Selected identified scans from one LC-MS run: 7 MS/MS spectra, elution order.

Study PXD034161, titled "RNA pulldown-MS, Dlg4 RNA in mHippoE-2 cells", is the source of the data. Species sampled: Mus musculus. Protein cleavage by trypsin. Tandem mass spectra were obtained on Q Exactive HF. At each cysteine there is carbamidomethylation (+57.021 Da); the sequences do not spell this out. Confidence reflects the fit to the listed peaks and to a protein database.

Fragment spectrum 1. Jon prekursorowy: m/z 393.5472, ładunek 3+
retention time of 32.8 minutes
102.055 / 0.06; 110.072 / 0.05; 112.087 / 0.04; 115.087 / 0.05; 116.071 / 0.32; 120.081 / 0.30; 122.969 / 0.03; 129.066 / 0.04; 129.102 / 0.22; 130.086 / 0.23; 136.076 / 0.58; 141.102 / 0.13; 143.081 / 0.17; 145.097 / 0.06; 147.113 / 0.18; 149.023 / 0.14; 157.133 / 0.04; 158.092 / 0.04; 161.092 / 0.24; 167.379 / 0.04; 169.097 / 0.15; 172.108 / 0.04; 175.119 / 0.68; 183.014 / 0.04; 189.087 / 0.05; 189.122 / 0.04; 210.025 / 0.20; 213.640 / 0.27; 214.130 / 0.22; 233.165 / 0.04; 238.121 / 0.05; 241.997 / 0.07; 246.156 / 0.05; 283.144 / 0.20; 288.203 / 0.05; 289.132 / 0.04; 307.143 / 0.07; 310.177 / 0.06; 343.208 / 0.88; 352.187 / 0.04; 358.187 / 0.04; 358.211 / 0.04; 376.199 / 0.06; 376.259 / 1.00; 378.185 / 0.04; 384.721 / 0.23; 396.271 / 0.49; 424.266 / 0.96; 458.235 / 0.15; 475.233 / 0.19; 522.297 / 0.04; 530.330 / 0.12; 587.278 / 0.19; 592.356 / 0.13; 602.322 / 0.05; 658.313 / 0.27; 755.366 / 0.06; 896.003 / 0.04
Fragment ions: 175.12 (y1 +R) | 246.16 (y2 +A) | 343.21 (y3 +P) | 172.11 (y3^2) | 458.24 (y4 +D) | 587.28 (y5 +E) | 658.31 (y6 +A) | 755.37 (y7 +P) | 378.19 (y7^2) | 214.13 (b2 +RG) | 424.27 (b4 +PL) | 592.36 (b6 +PA) | 158.09 (y1-17) | 396.27 (a4) | 102.06 (imm(E)) | 112.09 (imm(R-17))
Likeliest peptide: RGPLPAEDPAR (0.99)
Modifications: none
Observed mass: 1177.620 Da

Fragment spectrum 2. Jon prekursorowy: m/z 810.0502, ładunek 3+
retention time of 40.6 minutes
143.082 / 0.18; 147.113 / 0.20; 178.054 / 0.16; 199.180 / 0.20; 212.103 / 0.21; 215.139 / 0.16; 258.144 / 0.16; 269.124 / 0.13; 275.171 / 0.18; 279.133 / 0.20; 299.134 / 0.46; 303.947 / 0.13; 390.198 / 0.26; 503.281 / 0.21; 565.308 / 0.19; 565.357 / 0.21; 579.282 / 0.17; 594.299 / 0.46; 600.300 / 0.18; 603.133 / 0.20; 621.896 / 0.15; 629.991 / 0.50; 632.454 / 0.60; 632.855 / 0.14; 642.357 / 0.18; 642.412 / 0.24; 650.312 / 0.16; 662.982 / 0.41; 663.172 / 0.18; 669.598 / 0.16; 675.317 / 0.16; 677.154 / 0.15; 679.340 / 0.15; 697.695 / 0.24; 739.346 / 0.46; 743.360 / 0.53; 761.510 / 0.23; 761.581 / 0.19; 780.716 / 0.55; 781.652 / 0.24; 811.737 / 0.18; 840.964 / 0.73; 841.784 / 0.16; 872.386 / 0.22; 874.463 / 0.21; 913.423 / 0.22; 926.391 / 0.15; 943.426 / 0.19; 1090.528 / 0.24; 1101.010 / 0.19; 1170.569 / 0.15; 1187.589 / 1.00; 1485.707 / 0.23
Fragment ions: 147.11 (y1 +K) | 275.17 (y2 +Q) | 390.20 (y3 +D) | 503.28 (y4 +L) | 874.46 (y8) | 1090.53 (y10 +SE) | 1187.59 (y11 +P) | 594.30 (y11^2) | 1485.71 (y14 +PNS) | 743.36 (y14^2) | 143.08 (b2 +AA) | 872.39 (b10) | 943.43 (b11 +A) | 258.14 (y2-17) | 1170.57 (y11-17) | 269.12 (b4-18) | 926.39 (b11-17) | 299.13 (PNS internal)
Likeliest peptide: AAGSAQGSNQAPNSPSEGNSLLDQK (0.90)
Modifications: none
Observed mass: 2427.129 Da

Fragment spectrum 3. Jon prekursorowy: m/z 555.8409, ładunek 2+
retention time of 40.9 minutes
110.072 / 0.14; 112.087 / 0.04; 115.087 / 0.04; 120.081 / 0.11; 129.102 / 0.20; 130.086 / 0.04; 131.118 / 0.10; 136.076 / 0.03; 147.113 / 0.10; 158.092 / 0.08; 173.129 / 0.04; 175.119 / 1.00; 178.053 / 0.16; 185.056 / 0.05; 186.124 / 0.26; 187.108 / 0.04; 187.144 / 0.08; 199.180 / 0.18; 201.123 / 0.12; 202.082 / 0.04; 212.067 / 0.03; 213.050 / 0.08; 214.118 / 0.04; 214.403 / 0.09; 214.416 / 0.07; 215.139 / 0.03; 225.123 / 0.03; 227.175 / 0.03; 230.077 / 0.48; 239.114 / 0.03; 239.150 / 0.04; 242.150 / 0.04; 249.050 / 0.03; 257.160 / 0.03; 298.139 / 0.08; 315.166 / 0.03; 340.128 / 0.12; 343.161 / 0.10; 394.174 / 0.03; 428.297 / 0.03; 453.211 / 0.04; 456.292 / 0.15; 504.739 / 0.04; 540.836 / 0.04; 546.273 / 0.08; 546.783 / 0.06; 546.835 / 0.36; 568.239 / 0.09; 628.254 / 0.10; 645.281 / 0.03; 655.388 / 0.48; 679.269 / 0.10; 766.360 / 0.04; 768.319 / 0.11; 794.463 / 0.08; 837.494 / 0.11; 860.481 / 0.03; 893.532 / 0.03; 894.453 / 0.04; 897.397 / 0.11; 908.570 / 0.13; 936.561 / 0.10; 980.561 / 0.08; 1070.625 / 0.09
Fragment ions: 175.12 (y1 +R) | 655.39 (y7) | 201.12 (b2 +LS) | 456.29 (b4 +VR) | 837.49 (b9) | 936.56 (b10 +V) | 158.09 (y1-17) | 257.16 (y2-17) | 794.46 (y8-17) | 893.53 (y9-17) | 980.56 (y10-17) | 173.13 (a2) | 428.30 (a4) | 908.57 (a10) | 546.84 (parent-18^2) | 214.12 (GGV internal) | 112.09 (imm(R-17))
Likeliest peptide: LSVRPGIGGVR (0.90)
Modifications: none
Observed mass: 1109.667 Da

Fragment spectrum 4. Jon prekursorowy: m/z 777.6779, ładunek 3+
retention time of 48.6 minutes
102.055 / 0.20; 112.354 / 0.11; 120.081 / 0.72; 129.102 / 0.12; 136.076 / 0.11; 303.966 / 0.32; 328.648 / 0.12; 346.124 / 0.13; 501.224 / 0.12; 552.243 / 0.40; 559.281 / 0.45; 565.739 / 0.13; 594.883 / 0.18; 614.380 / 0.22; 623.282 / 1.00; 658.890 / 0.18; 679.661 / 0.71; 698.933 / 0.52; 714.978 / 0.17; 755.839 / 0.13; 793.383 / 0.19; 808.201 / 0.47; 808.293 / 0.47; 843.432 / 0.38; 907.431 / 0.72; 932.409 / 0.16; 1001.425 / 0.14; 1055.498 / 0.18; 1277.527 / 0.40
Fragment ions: 552.24 (y4) | 623.28 (y5 +A) | 793.38 (y7 +GI) | 907.43 (y9 +GG) | 932.41 (b8) | 1277.53 (b11 +SEE) | 559.28 (y5-64) | 843.43 (y9-64) | 1001.43 (b9-18) | 501.22 (b9-18^2) | 565.74 (b10-18^2) | 346.12 (ESE internal) | 102.06 (imm(E)) | 120.08 (imm(F))
Likeliest peptide: KGWSESEQSEEFGGGIATM(+15.99)ER (0.90)
Modifications: oxidation on M19
Observed mass: 2330.012 Da

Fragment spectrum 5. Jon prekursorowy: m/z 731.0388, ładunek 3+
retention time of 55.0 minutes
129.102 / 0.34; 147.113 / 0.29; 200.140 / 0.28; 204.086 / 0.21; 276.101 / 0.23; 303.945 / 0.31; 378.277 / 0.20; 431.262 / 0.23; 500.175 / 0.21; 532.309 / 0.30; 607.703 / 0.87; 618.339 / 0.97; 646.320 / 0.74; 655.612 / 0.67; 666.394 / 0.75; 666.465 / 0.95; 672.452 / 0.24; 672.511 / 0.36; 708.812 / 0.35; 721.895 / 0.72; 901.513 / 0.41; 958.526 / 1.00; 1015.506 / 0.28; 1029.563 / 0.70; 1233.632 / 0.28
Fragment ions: 147.11 (y1 +K) | 431.26 (y4 +NGI) | 532.31 (y5 +T) | 901.51 (y9) | 958.53 (y10 +G) | 1029.56 (y11 +A) | 1233.63 (y13 +GM(+15.99)) | 1015.51 (b10) | 129.10 (y1-18) | 276.10 (AGM(+15.99) internal)
Likeliest peptide: TKSNDDLLAGM(+15.99)AGGVNVTNGIK (0.90)
Modifications: oxidation on M11
Observed mass: 2190.095 Da

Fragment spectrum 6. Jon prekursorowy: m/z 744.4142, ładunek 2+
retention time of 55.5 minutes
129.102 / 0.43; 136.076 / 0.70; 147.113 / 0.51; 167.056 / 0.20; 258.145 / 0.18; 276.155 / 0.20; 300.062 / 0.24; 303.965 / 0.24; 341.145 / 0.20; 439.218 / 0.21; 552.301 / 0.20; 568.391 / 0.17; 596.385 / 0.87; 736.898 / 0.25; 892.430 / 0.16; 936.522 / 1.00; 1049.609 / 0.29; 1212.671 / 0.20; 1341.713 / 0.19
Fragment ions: 147.11 (y1 +K) | 276.16 (y2 +E) | 439.22 (y3 +Y) | 552.30 (y4 +L) | 892.43 (y7 +PQD) | 596.39 (b5) | 936.52 (b8 +PQD) | 1049.61 (b9 +L) | 1212.67 (b10 +Y) | 1341.71 (b11 +E) | 129.10 (y1-18) | 258.15 (y2-18) | 568.39 (a5) | 341.15 (PQD internal) | 136.08 (imm(Y))
Likeliest peptide: RILNVPQDLYEK (0.90)
Modifications: none
Observed mass: 1486.814 Da

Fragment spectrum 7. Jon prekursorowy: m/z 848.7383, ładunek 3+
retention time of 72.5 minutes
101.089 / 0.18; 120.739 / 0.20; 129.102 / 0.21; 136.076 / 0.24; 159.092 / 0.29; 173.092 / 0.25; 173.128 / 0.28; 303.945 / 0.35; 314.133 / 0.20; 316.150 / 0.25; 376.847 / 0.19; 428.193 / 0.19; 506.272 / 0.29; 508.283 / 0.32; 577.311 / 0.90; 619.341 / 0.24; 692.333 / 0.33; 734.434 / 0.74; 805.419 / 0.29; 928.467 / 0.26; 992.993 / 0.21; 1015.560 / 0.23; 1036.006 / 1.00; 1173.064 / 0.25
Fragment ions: 506.27 (y4) | 577.31 (y5 +A) | 692.33 (y6 +D) | 805.42 (y7 +L) | 1015.56 (y9 +PL) | 508.28 (y9^2) | 1036.01 (y19^2) | 173.09 (a2) | 314.13 (PES internal) | 159.09 (imm(W))
Likeliest peptide: EASWSEDRPGTPESPLLDAPFSR (0.90)
Modifications: none
Observed mass: 2543.193 Da